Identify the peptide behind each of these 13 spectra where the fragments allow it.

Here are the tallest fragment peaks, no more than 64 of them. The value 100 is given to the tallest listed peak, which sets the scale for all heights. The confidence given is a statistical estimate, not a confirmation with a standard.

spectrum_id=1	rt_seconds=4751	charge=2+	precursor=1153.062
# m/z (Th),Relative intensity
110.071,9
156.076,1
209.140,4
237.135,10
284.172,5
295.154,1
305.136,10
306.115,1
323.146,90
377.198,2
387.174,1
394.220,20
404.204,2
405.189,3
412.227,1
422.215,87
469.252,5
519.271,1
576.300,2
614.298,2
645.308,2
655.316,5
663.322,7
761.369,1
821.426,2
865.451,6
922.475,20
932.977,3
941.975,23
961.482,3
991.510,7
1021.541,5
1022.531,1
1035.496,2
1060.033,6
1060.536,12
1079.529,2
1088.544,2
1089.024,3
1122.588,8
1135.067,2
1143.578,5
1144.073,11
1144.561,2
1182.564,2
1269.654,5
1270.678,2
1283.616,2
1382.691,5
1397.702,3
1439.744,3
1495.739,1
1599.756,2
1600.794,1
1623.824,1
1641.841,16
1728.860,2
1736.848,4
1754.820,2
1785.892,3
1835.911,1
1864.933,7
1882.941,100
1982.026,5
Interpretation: GQHVPGSPFQFTVGPLGEGGAHK via the M+1 peak
Assignment confidence: 90%
Measured neutral mass: 2304.109 Da (M+1 peak)
Fragment assignments: 1882.941 is y(19), 323.146 is b(3), 422.215 is b(4), 941.975 is y(19) 2+, 394.220 is y(4)-H2O, 922.475 is y(10), 1641.841 is y(16), 1060.536 is y(21) 2+ isotope, 1144.073 is precursor-NH3 2+, 305.136 is b(3)-H2O, 237.135 is int. HV, 110.071 is imm(H), 1122.588 is y(12), 1864.933 is y(19)-H2O, 663.322 is b(7), 991.510 is y(20) 2+, 1060.033 is y(21) 2+, 865.451 is y(9), 1021.541 is y(11), 1269.654 is y(13), 284.172 is y(2), 655.316 is y(7), 1982.026 is y(20), 1382.691 is b(13), 469.252 is y(5), 1143.578 is precursor-H2O 2+, 209.140 is int. HV-CO, 1785.892 is y(18), 405.189 is b(4)-NH3, 932.977 is y(19)-H2O 2+, 1397.702 is y(14), 1728.860 is y(17), 404.204 is b(4)-H2O, 645.308 is b(7)-H2O, 1079.529 is b(22) 2+, 1035.496 is b(10), 1182.564 is b(11), 821.426 is y(16) 2+, 1283.616 is b(12), 306.115 is b(3)-NH3, 519.271 is b(5), 1835.911 is b(18), 1623.824 is y(16)-H2O, 412.227 is y(4), 295.154 is a(3)

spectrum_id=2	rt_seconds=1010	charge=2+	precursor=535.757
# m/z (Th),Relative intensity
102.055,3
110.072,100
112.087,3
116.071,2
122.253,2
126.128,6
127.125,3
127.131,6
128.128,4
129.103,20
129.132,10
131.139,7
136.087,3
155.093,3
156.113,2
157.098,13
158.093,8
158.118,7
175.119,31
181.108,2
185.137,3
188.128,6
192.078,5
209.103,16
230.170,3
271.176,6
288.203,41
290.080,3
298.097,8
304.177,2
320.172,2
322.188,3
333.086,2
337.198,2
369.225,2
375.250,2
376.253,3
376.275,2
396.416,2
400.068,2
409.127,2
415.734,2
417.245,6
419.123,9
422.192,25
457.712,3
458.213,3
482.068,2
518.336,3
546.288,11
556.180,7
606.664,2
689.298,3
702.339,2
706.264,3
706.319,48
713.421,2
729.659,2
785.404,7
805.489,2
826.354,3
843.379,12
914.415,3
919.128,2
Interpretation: [Carbamyl]-LAHC[Carbamidomethyl]EELR
Assignment confidence: 99%
Measured neutral mass: 1069.499 Da
Fragment assignments: 110.072 is imm(H), 706.319 is y(5), 288.203 is y(2), 175.119 is y(1), 422.192 is y(6) 2+, 129.103 is a(1), 209.103 is int. AH, 157.098 is b(1), 843.379 is y(6), 546.288 is y(4), 419.123 is int. C[Carbamidomethyl]EE, 298.097 is int. HC[Carbamidomethyl], 158.093 is y(1)-NH3, 556.180 is int. HC[Carbamidomethyl]EE, 417.245 is y(3), 271.176 is y(2)-NH3, 458.213 is y(7) 2+ isotope, 290.080 is int. C[Carbamidomethyl]E, 457.712 is y(7) 2+, 102.055 is imm(E), 826.354 is y(6)-NH3, 914.415 is y(7), 689.298 is y(5)-NH3, 112.087 is imm(R-NH3), 181.108 is int. AH-CO, 337.198 is a(3)

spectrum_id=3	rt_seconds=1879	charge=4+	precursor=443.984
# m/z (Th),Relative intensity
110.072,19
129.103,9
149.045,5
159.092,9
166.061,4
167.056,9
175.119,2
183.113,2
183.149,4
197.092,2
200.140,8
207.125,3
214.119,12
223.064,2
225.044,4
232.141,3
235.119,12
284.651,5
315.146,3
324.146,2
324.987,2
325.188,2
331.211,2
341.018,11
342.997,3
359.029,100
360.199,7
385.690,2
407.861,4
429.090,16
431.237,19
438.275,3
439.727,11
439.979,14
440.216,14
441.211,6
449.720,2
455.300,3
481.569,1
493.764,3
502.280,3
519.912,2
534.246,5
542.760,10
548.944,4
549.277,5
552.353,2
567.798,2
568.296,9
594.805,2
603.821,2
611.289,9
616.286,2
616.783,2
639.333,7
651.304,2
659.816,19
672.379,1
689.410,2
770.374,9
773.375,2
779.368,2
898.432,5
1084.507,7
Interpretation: KVNIPHWQMAHAQGR
Assignment confidence: 99%
Measured neutral mass: 1771.907 Da
Fragment assignments: 110.072 is imm(H), 659.816 is y(11) 2+, 431.237 is y(4), 439.979 is precursor-NH3 4+ isotope, 440.216 is y(11) 3+, 214.119 is int. VN, 235.119 is int. PH, 439.727 is precursor-NH3 4+, 542.760 is y(9) 2+, 568.296 is y(5), 611.289 is y(10) 2+, 159.092 is imm(W), 770.374 is y(7), 639.333 is y(6), 360.199 is y(3), 1084.507 is y(9), 441.211 is y(8)-NH3 2+, 898.432 is y(8), 284.651 is y(5) 2+, 549.277 is y(14) 3+ isotope, 534.246 is y(9)-NH3 2+, 407.861 is y(10) 3+, 548.944 is y(14) 3+, 438.275 is b(4)-NH3, 455.300 is b(4), 493.764 is b(8)-NH3 2+, 232.141 is y(2), 207.125 is int. PH-CO, 315.146 is int. WQ, 502.280 is b(8) 2+, 325.188 is b(3)-NH3, 175.119 is y(1), 689.410 is b(6), 324.146 is int. HW, 449.720 is y(8) 2+, 594.805 is b(10)-NH3 2+, 651.304 is y(11)-NH3 2+, 773.375 is y(13) 2+, 567.798 is b(9) 2+, 385.690 is y(7) 2+, 552.353 is b(5), 672.379 is b(6)-NH3

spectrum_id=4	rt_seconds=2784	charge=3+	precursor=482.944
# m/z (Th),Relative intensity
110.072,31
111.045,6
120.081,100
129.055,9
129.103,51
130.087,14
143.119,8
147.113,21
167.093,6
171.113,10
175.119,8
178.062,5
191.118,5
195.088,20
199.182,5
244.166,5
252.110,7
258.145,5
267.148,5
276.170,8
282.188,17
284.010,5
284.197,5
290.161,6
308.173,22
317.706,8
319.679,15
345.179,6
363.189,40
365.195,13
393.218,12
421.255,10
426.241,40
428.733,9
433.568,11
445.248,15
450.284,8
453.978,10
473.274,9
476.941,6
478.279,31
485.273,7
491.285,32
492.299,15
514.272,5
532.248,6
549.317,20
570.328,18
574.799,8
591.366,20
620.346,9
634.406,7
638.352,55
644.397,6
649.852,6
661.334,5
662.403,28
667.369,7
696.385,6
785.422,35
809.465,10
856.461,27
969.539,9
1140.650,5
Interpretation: LGHGLLAFFKSEK
Assignment confidence: 99%
Measured neutral mass: 1445.810 Da
Fragment assignments: 120.081 is imm(F), 638.352 is y(5), 129.103 is y(1)-H2O, 363.189 is y(3), 426.241 is y(11) 3+, 785.422 is y(6), 491.285 is y(4), 110.072 is imm(H), 478.279 is b(5), 662.403 is b(7), 856.461 is y(7), 308.173 is b(3), 147.113 is y(1), 591.366 is b(6), 195.088 is int. GH, 570.328 is y(10) 2+, 445.248 is y(12) 3+, 319.679 is y(5) 2+, 130.087 is y(1)-NH3, 365.195 is b(4), 393.218 is y(6) 2+, 171.113 is b(2), 809.465 is b(8), 421.255 is int. HGLL, 428.733 is y(7) 2+, 969.539 is y(8), 473.274 is y(4)-H2O, 620.346 is y(5)-H2O, 143.119 is a(2), 276.170 is int. FK, 450.284 is a(5), 252.110 is int. GHG, 485.273 is y(8) 2+, 667.369 is y(12) 2+, 634.406 is a(7), 290.161 is b(3)-H2O, 167.093 is int. GH-CO, 345.179 is y(3)-H2O, 476.941 is precursor-H2O 3+, 284.197 is int. GLL, 258.145 is y(2)-H2O

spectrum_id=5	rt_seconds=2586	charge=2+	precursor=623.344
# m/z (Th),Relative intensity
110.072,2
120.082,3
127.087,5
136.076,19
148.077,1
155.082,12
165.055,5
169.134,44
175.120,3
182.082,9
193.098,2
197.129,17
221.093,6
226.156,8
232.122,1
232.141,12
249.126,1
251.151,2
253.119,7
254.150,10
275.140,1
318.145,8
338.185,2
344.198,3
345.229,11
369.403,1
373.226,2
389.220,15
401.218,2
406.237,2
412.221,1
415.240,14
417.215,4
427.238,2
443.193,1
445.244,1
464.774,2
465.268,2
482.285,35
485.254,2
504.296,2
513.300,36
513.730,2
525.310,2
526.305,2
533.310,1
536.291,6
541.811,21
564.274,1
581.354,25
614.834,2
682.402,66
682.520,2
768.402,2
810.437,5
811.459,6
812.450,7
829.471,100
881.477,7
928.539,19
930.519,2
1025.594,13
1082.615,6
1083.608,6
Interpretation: YGPVFTVHLGR
Assignment confidence: 99%
Measured neutral mass: 1244.673 Da
Fragment assignments: 829.471 is y(7), 682.402 is y(6), 169.134 is int. PV-CO, 513.300 is y(9) 2+, 482.285 is y(4), 581.354 is y(5), 541.811 is y(10) 2+, 928.539 is y(8), 136.076 is imm(Y), 197.129 is int. PV, 389.220 is a(4), 415.240 is y(7) 2+, 1025.594 is y(9), 232.141 is y(2), 155.082 is int. GP, 345.229 is y(3), 254.150 is int. GPV, 318.145 is b(3), 812.450 is y(7)-NH3, 221.093 is b(2), 811.459 is y(7)-H2O, 1082.615 is y(10), 536.291 is b(10) 2+, 127.087 is int. GP-CO, 417.215 is b(4), 175.120 is y(1), 344.198 is int. PVF, 120.082 is imm(F), 193.098 is a(2), 614.834 is precursor-NH3 2+, 464.774 is y(8) 2+, 401.218 is int. GPVF, 504.296 is y(9)-H2O 2+, 485.254 is int. FTVH, 251.151 is int. HL, 338.185 is int. TVH, 406.237 is y(7)-H2O 2+, 110.072 is imm(H), 445.244 is int. PVFT, 249.126 is int. FT

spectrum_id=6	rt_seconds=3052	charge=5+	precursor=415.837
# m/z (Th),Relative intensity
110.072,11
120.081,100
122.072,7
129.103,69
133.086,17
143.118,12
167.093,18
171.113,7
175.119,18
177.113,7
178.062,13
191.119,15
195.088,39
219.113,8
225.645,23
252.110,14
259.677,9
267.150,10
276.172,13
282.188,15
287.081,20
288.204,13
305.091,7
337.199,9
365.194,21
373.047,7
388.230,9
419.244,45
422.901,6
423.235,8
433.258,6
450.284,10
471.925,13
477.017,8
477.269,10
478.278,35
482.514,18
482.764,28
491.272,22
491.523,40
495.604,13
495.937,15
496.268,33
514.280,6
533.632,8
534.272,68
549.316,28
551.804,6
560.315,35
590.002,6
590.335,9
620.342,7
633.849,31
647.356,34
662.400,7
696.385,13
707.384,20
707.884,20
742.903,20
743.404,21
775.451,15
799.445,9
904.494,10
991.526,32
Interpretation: LGHGLLAFFKSEKLDMIR
Assignment confidence: 99%
Measured neutral mass: 2074.149 Da
Fragment assignments: 120.081 is imm(F), 534.272 is y(4), 419.244 is y(3), 195.088 is int. GH, 478.278 is b(5), 560.315 is y(9) 2+, 647.356 is y(5), 496.268 is y(8) 2+, 991.526 is y(8), 633.849 is y(10) 2+, 365.194 is b(4), 743.404 is y(12) 2+ isotope, 707.884 is y(11) 2+ isotope, 742.903 is y(12) 2+, 707.384 is y(11) 2+, 175.119 is y(1), 167.093 is int. GH-CO, 191.119 is int. AF-CO, 495.937 is y(12) 3+ isotope, 775.451 is y(6), 252.110 is int. GHG, 495.604 is y(12) 3+, 288.204 is y(2), 276.172 is int. FK, 471.925 is y(11) 3+, 143.118 is a(2), 110.072 is imm(H), 450.284 is a(5), 904.494 is y(7), 388.230 is y(6) 2+, 590.335 is y(15) 3+ isotope, 337.199 is a(4), 799.445 is y(13) 2+, 423.235 is y(10) 3+ isotope, 219.113 is int. AF, 171.113 is b(2), 662.400 is b(7), 551.804 is y(9)-NH3 2+, 422.901 is y(10) 3+, 590.002 is y(15) 3+

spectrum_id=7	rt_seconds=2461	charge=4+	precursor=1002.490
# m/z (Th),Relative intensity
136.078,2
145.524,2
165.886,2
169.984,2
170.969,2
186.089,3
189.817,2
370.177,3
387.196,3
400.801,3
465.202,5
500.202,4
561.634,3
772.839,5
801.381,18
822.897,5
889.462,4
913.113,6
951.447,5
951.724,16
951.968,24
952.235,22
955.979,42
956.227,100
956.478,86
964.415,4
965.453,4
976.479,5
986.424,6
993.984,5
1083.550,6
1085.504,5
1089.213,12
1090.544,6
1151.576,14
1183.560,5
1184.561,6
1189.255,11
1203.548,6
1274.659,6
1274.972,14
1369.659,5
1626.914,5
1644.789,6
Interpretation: ANPGTNWGETLKPGPQQNWASKPQDNN[Deamidated]VSNWGGAASVK
Assignment confidence: 25%
Competing matches: ANPGTNWGETLKPGPQQNWASKPQDN[Deamidated]NVSNWGGAASVK (confidence 20%); ANPGTNWGETLKPGPQQNWASKPQ[Deamidated]DNNVSNWGGAASVK (confidence 10%)
Positional isomers that this scan does not fully resolve.
Measured neutral mass: 4005.931 Da
Fragment assignments for the leading candidate: 956.227 is y(36) 4+, 956.478 is y(36) 4+ isotope, 1151.576 is y(32) 3+, 1644.789 is y(16), 1369.659 is y(26) 2+, 976.479 is y(10), 822.897 is y(16) 2+, 889.462 is y(9), 186.089 is b(2)

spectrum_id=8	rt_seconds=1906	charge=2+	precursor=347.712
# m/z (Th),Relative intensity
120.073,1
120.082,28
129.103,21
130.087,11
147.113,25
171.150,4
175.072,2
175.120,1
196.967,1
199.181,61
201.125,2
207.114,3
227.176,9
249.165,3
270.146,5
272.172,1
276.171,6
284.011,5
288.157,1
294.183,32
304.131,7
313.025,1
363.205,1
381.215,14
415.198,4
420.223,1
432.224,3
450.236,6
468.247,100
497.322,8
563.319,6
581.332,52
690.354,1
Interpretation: IISSFK
Assignment confidence: 45%
Competing matches: ILSSFK (confidence 45%); LLSSFK (confidence 10%)
The I/L forms fit the peaks equally well.
Measured neutral mass: 693.409 Da
Fragment assignments for the leading candidate: 468.247 is y(4), 199.181 is a(2), 581.332 is y(5), 294.183 is y(2), 120.082 is imm(F), 147.113 is y(1), 129.103 is y(1)-H2O, 381.215 is y(3), 130.087 is y(1)-NH3, 227.176 is b(2), 276.171 is y(2)-H2O, 563.319 is y(5)-H2O, 450.236 is y(4)-H2O, 270.146 is int. ISS-H2O, 201.125 is int. IS, 175.072 is int. SS, 363.205 is y(3)-H2O, 288.157 is int. ISS

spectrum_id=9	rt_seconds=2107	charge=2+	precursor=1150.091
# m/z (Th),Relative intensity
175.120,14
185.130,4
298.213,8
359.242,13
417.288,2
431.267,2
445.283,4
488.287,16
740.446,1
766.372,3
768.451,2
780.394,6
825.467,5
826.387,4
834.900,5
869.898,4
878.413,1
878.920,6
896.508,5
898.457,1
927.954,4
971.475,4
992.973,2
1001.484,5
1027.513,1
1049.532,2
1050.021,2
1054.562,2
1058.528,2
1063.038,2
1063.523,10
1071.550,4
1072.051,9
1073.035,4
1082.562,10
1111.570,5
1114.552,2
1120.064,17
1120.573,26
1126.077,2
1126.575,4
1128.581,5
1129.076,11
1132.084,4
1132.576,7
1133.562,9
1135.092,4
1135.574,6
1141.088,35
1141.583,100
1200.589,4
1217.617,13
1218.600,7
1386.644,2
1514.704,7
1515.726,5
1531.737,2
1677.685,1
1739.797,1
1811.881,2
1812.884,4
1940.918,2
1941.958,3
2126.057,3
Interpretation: ALIFVSHGAGEHSGRYEELAR
Assignment confidence: 99%
Measured neutral mass: 2298.167 Da
Fragment assignments: 1141.583 is precursor-NH3 2+, 1141.088 is precursor-H2O 2+, 488.287 is y(4), 175.120 is y(1), 1217.617 is y(10), 359.242 is y(3), 1082.562 is b(11), 1063.523 is y(9)-NH3, 298.213 is b(3), 1514.704 is y(14)-NH3, 780.394 is y(6), 834.900 is y(15) 2+, 825.467 is b(8), 1001.484 is y(18) 2+, 896.508 is b(9), 826.387 is y(15)-NH3 2+, 445.283 is b(4), 1200.589 is y(10)-NH3, 927.954 is y(17) 2+, 869.898 is y(16)-NH3 2+, 185.130 is b(2), 766.372 is y(14) 2+, 768.451 is b(7), 992.973 is y(18)-NH3 2+, 1940.918 is b(18), 1811.881 is b(17), 417.288 is a(4), 1531.737 is y(14), 1063.038 is b(20) 2+, 1386.644 is y(12)-NH3, 740.446 is a(7), 1027.513 is b(19) 2+, 878.413 is y(16) 2+

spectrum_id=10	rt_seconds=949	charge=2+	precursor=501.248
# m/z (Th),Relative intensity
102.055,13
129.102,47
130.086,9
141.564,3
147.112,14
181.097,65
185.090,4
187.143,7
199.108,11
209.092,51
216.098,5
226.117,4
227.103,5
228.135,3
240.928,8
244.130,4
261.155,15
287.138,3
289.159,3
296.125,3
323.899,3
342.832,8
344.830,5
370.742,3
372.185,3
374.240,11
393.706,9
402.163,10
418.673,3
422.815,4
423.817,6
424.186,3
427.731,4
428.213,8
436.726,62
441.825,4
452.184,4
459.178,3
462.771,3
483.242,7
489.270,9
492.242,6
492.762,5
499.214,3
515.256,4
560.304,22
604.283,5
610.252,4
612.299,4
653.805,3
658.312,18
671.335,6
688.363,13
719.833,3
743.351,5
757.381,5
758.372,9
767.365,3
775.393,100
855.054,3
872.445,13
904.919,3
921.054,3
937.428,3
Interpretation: [Acetyl]-SPSQADINK
Assignment confidence: 99%
Measured neutral mass: 1000.481 Da
Fragment assignments: 775.393 is y(7), 436.726 is y(8) 2+, 209.092 is b(2)-H2O, 129.102 is y(1)-H2O, 560.304 is y(5), 261.155 is y(2), 147.112 is y(1), 872.445 is y(8), 688.363 is y(6), 102.055 is a(1), 374.240 is y(3), 199.108 is a(2), 402.163 is int. SQAD, 130.086 is y(1)-NH3, 758.372 is y(7)-NH3, 489.270 is y(4), 428.213 is y(8)-NH3 2+, 492.242 is precursor-H2O 2+, 671.335 is y(6)-NH3, 216.098 is int. SQ, 227.103 is b(2), 757.381 is y(7)-H2O, 185.090 is int. PS, 610.252 is b(6)-H2O, 244.130 is y(2)-NH3, 612.299 is int. PSQADI, 499.214 is int. PSQAD, 424.186 is b(4)-H2O, 296.125 is b(3)-H2O, 228.135 is int. IN

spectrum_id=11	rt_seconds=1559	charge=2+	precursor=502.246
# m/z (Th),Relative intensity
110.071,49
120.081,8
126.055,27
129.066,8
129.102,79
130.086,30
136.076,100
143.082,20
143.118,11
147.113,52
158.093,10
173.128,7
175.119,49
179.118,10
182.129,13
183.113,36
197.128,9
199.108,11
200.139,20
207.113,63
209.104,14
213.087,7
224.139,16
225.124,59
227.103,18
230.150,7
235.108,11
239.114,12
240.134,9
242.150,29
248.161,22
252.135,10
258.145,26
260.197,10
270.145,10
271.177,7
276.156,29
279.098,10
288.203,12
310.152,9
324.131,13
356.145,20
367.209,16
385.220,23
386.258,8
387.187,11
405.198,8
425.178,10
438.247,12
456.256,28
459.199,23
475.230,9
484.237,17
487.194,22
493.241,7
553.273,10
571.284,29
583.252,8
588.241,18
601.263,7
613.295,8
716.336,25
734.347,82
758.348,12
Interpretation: [Acetyl]-QVYDAHTK
Assignment confidence: 99%
Measured neutral mass: 1002.477 Da
Fragment assignments: 136.076 is imm(Y), 734.347 is y(6), 129.102 is y(1)-H2O, 147.113 is y(1), 110.071 is imm(H), 130.086 is y(1)-NH3, 242.150 is a(2), 571.284 is y(5), 456.256 is y(4), 716.336 is y(6)-H2O, 385.220 is y(3), 487.194 is int. YDAH, 248.161 is y(2), 143.082 is a(1), 367.209 is y(3)-H2O, 209.104 is int. AH, 324.131 is int. DAH, 438.247 is y(4)-H2O, 239.114 is int. HT, 279.098 is int. YD, 270.145 is b(2), 553.273 is y(5)-H2O, 252.135 is b(2)-H2O, 425.178 is int. DAHT, 310.152 is int. AHT, 601.263 is b(5)-H2O, 493.241 is precursor-H2O 2+, 230.150 is y(2)-H2O

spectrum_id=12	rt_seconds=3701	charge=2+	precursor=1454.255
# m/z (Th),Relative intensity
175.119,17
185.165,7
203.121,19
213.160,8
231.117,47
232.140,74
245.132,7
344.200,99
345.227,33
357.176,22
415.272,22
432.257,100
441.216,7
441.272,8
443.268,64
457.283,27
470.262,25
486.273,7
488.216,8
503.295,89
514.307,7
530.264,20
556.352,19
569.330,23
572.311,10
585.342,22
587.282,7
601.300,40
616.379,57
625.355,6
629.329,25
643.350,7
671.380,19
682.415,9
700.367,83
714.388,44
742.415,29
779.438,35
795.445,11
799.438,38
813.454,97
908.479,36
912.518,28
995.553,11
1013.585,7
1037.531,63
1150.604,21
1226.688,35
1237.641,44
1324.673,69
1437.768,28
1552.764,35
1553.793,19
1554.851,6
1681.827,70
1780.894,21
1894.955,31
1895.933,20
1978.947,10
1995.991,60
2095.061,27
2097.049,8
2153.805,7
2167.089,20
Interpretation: VMLVIDAAVTNVEDLSSLEEYLASLGR
Assignment confidence: 99%
Measured neutral mass: 2906.495 Da
Fragment assignments: 432.257 is y(4), 344.200 is b(3), 813.454 is b(8), 503.295 is y(5), 232.140 is y(2), 1681.827 is y(15), 1324.673 is y(12), 443.268 is b(4), 1037.531 is y(9), 1995.991 is y(18), 616.379 is y(6), 231.117 is b(2), 1237.641 is y(11), 908.479 is y(8), 779.438 is y(7), 1226.688 is b(12), 1552.764 is y(14), 345.227 is y(3), 1894.955 is y(17), 742.415 is b(7), 1437.768 is y(13), 912.518 is b(9), 457.283 is int. MLVI, 2095.061 is y(19), 357.176 is int. DAAV, 415.272 is a(4), 1150.604 is y(10), 1780.894 is y(16), 671.380 is b(6), 203.121 is a(2), 556.352 is b(5), 175.119 is y(1), 995.553 is b(10)-H2O, 795.445 is b(8)-H2O, 1978.947 is y(18)-NH3, 213.160 is int. LV, 441.272 is int. LVID, 245.132 is int. ML, 486.273 is y(5)-NH3, 185.165 is int. LV-CO

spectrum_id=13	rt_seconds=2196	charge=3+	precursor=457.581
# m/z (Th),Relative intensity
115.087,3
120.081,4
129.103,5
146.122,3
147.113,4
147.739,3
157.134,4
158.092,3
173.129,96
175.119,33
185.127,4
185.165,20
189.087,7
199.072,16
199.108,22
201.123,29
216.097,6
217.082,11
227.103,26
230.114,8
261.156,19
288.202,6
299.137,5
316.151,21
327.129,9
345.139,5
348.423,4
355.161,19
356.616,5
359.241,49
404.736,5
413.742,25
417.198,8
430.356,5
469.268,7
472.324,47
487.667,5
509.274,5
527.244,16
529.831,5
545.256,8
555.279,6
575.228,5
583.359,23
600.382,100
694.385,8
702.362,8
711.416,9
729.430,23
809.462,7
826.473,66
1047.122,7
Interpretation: SLDTQPEQLALR
Assignment confidence: 99%
Measured neutral mass: 1369.721 Da
Fragment assignments: 600.382 is y(5), 173.129 is a(2), 826.473 is y(7), 359.241 is y(3), 472.324 is y(4), 175.119 is y(1), 201.123 is b(2), 227.103 is int. PE, 413.742 is y(7) 2+, 583.359 is y(5)-NH3, 729.430 is y(6), 199.108 is int. PE-CO, 316.151 is b(3), 355.161 is int. QPE, 199.072 is int. DT-H2O, 527.244 is b(5)-H2O, 217.082 is int. DT, 327.129 is int. DTQ-H2O, 711.416 is y(6)-H2O, 417.198 is b(4), 545.256 is b(5), 230.114 is int. TQ, 189.087 is int. DT-CO, 288.202 is y(2), 404.736 is y(7)-H2O 2+, 345.139 is int. DTQ, 185.127 is int. LA, 157.134 is int. LA-CO, 158.092 is y(1)-NH3

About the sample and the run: Derived from Homo sapiens. Enzyme: trypsin. How were the ions fragmented? By HCD.